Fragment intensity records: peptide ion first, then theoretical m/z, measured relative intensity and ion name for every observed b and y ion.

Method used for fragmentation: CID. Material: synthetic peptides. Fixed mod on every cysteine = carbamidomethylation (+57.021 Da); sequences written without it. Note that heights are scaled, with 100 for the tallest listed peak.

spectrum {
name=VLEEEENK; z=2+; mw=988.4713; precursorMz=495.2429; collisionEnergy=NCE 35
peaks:
  pico 213.160 intens. 23 "b_2"
  pico 261.156 intens. 3 "y_2"
  pico 342.202 intens. 5 "b_3"
  pico 389.167 intens. 2 "y_6^2"
  pico 390.198 intens. 2 "y_3"
  pico 445.709 intens. 4 "y_7^2"
  pico 471.245 intens. 4 "b_4"
  pico 519.241 intens. 6 "y_4"
  pico 600.288 intens. 3 "b_5"
  pico 648.284 intens. 18 "y_5"
  pico 729.330 intens. 3 "b_6"
  pico 777.326 intens. 100 "y_6"
  pico 843.373 intens. 1 "b_7"
  pico 890.410 intens. 8 "y_7"
}

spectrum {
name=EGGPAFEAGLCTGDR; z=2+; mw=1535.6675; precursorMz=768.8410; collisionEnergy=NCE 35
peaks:
  pico 290.146 intens. 2 "y_2"
  pico 347.167 intens. 7 "y_3"
  pico 412.183 intens. 5 "b_5"
  pico 425.198 intens. 1 "y_8^2"
  pico 448.215 intens. 19 "y_4"
  pico 559.251 intens. 17 "b_6"
  pico 563.253 intens. 2 "y_10^2"
  pico 608.246 intens. 54 "y_5"
  pico 647.298 intens. 33 "y_12^2"
  pico 675.809 intens. 21 "y_13^2"
  pico 688.294 intens. 14 "b_7"
  pico 704.320 intens. 3 "y_14^2"
  pico 721.330 intens. 15 "y_6"
  pico 759.331 intens. 32 "b_8"
  pico 778.351 intens. 66 "y_7"
  pico 816.352 intens. 3 "b_9"
  pico 849.388 intens. 84 "y_8"
  pico 929.436 intens. 12 "b_10"
  pico 978.431 intens. 100 "y_9"
  pico 1089.467 intens. 9 "b_11"
  pico 1125.499 intens. 44 "y_10"
  pico 1190.515 intens. 3 "b_12"
  pico 1196.536 intens. 4 "y_11"
  pico 1247.536 intens. 1 "b_13"
  pico 1293.589 intens. 1 "y_12"
  pico 1362.563 intens. 4 "b_14"
}

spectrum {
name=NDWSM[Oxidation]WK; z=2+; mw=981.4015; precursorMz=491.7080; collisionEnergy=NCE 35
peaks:
  pico 147.113 intens. 2 "y_1"
  pico 230.077 intens. 28 "b_2"
  pico 333.192 intens. 16 "y_2"
  pico 377.173 intens. 7 "y_5^2"
  pico 416.156 intens. 30 "b_3"
  pico 434.687 intens. 9 "y_6^2"
  pico 480.228 intens. 16 "y_3"
  pico 503.188 intens. 4 "b_4"
  pico 567.260 intens. 62 "y_4"
  pico 650.224 intens. 4 "b_5"
  pico 753.339 intens. 100 "y_5"
  pico 836.303 intens. 4 "b_6"
  pico 868.366 intens. 6 "y_6"
}

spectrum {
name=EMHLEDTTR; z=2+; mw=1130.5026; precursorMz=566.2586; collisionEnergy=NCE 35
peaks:
  pico 175.119 intens. 2 "y_1"
  pico 276.167 intens. 2 "y_2"
  pico 377.214 intens. 21 "y_3"
  pico 378.155 intens. 2 "b_6^2"
  pico 398.149 intens. 15 "b_3"
  pico 436.217 intens. 100 "y_7^2"
  pico 492.241 intens. 13 "y_4"
  pico 501.737 intens. 19 "y_8^2"
  pico 511.233 intens. 10 "b_4"
  pico 621.284 intens. 42 "y_5"
  pico 640.276 intens. 4 "b_5"
  pico 734.368 intens. 38 "y_6"
  pico 755.303 intens. 9 "b_6"
  pico 871.427 intens. 9 "y_7"
  pico 957.398 intens. 2 "b_8"
}

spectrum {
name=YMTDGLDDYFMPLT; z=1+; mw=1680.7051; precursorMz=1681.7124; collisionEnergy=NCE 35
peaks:
  pico 681.291 intens. 2 "b_6"
  pico 771.375 intens. 2 "y_6"
  pico 796.318 intens. 6 "b_7"
  pico 886.401 intens. 2 "y_7"
  pico 911.345 intens. 11 "b_8"
  pico 1001.428 intens. 2 "y_8"
  pico 1074.408 intens. 11 "b_9"
  pico 1171.534 intens. 16 "y_10"
  pico 1221.477 intens. 40 "b_10"
  pico 1286.561 intens. 2 "y_11"
  pico 1352.517 intens. 100 "b_11"
  pico 1387.609 intens. 2 "y_12"
  pico 1449.570 intens. 4 "b_12"
  pico 1562.654 intens. 33 "b_13"
}

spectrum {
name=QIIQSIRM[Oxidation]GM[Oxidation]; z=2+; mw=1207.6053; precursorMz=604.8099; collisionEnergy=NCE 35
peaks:
  pico 223.075 intens. 3 "y_2"
  pico 242.150 intens. 23 "b_2"
  pico 355.234 intens. 17 "b_3"
  pico 370.110 intens. 20 "y_3"
  pico 427.697 intens. 30 "y_7^2"
  pico 483.293 intens. 10 "b_4"
  pico 484.239 intens. 33 "y_8^2"
  pico 522.287 intens. 10 "b_9^2"
  pico 526.211 intens. 100 "y_4"
  pico 540.781 intens. 37 "y_9^2"
  pico 570.325 intens. 7 "b_5"
  pico 639.295 intens. 23 "y_5"
  pico 683.409 intens. 10 "b_6"
  pico 726.327 intens. 70 "y_6"
  pico 839.510 intens. 17 "b_7"
  pico 854.386 intens. 40 "y_7"
  pico 967.470 intens. 40 "y_8"
  pico 986.545 intens. 3 "b_8"
  pico 1043.567 intens. 13 "b_9"
}

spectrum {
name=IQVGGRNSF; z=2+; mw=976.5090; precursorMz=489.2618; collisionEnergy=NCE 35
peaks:
  pico 166.086 intens. 3 "y_1"
  pico 242.150 intens. 51 "b_2"
  pico 253.118 intens. 1 "y_2"
  pico 341.218 intens. 18 "b_3"
  pico 368.690 intens. 2 "y_7^2"
  pico 398.240 intens. 5 "b_4"
  pico 406.722 intens. 9 "b_8^2"
  pico 432.720 intens. 8 "y_8^2"
  pico 580.284 intens. 5 "y_5"
  pico 611.362 intens. 1 "b_6"
  pico 637.305 intens. 46 "y_6"
  pico 725.405 intens. 2 "b_7"
  pico 736.374 intens. 100 "y_7"
  pico 812.437 intens. 2 "b_8"
  pico 864.432 intens. 1 "y_8"
}

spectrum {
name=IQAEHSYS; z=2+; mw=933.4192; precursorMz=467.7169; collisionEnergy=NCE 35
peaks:
  pico 242.150 intens. 38 "b_2"
  pico 269.113 intens. 4 "y_2"
  pico 313.187 intens. 4 "b_3"
  pico 333.664 intens. 2 "b_6^2"
  pico 356.145 intens. 1 "y_3"
  pico 411.175 intens. 15 "y_7^2"
  pico 415.196 intens. 52 "b_7^2"
  pico 442.230 intens. 2 "b_4"
  pico 493.204 intens. 4 "y_4"
  pico 579.289 intens. 5 "b_5"
  pico 622.247 intens. 6 "y_5"
  pico 666.321 intens. 7 "b_6"
  pico 693.284 intens. 100 "y_6"
  pico 821.342 intens. 8 "y_7"
  pico 829.384 intens. 17 "b_7"
}